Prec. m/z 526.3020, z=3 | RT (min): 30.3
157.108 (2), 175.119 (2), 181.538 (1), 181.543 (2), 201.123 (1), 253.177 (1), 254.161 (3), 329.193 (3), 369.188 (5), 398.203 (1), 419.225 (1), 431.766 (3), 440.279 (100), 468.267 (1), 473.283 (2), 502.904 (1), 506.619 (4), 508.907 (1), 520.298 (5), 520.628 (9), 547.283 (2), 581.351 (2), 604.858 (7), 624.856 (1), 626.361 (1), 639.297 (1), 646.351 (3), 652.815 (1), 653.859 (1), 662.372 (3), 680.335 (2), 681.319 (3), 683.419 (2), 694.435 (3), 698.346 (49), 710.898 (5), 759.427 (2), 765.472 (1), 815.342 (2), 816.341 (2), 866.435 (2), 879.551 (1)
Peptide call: RPDTLDPALLRPGR (secure)
PTMs: none; Chemical formula: C68H117N23O20; Calculated mass: 1575.8845 Da; Matched intensity: 88%; Backbone bonds with an ion: 8 of 13; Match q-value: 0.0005; Source protein: 26S proteasome regulatory subunit 10B (PSMC6, P62333); Position in protein: 281-294; Cleavage: one end was not made by the enzyme
Marked peaks:
175.119,y1
329.193,y3
879.551,y8
440.279,y8^2
604.858,y11^2
662.372,y12^2
710.898,y13^2
254.161,b2
369.188,b3
698.346,b6
398.203,b7^2
866.435,b8
624.856,b11^2
157.108,y1-H2O
468.267,y4-NH3
581.351,y5-NH3
694.435,y6-NH3
765.472,y7-NH3
431.766,y8-NH3^2
653.859,y12-NH3^2
680.335,b6-H2O
681.319,b6-NH3
520.298,p-H2O^3
520.628,p-NH3^3
639.297,int PDTLDP

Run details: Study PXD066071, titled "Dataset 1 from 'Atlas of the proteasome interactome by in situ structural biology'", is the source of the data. The biological material was derived from Homo sapiens. The digestion used trypsin. The instrument used was Orbitrap Eclipse.